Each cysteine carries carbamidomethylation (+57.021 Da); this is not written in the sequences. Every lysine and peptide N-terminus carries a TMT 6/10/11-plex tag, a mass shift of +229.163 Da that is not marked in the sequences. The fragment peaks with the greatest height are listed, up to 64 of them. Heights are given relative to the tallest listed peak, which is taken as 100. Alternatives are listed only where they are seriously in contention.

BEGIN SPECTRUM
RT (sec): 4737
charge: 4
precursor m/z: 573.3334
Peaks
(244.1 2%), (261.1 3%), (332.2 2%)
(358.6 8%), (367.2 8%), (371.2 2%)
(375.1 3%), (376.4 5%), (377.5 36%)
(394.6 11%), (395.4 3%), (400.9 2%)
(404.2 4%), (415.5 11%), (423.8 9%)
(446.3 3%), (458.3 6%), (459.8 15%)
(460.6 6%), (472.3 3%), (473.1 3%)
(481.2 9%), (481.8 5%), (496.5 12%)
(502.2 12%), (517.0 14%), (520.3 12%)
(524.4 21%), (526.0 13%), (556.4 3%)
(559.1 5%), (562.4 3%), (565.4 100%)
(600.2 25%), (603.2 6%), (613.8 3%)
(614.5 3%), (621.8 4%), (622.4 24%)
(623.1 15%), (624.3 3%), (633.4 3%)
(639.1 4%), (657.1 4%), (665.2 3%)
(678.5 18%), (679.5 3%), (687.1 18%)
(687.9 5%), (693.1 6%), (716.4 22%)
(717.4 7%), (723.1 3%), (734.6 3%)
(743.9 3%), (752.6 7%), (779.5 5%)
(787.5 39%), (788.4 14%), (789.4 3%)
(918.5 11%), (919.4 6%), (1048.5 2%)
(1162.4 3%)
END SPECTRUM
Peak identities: y1 376.4, y7(3+) 415.5, y3(2+) 423.8, b6(2+) 459.8, b2 472.3, y4(2+) 481.2, y9(3+) 502.2, y5(2+) 517.0, b7(2+) 524.4, y10(3+) 526.0, y6(2+) 565.4, b3 603.2, y7(2+) 622.4, y8(2+) 687.1, b4 716.4, b4 isotope 717.4, y9(2+) 752.6, b5 787.5, b5 isotope 788.4, b6 918.5, b6 isotope 919.4
Call: LEMIAMENPADLKK 0.99
Modified residues: only the fixed ones
Chemical formula: C93[13C]12H179N20[15N]3O28S2
Monoisotopic mass: 2289.3045 Da
Precursor error: -0.0 ppm
Cleavages seen: 11 of 13
Precursor neutral mass: 2289.304 Da
Order not fixed by the main ion series: L1-E2, L12-K13

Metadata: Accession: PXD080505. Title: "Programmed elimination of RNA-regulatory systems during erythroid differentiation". The study covers Homo sapiens and Mus musculus. Protein digestion was performed with trypsin. Ion dissociation was performed by CID. Fragment tolerance: 0.5 m/z.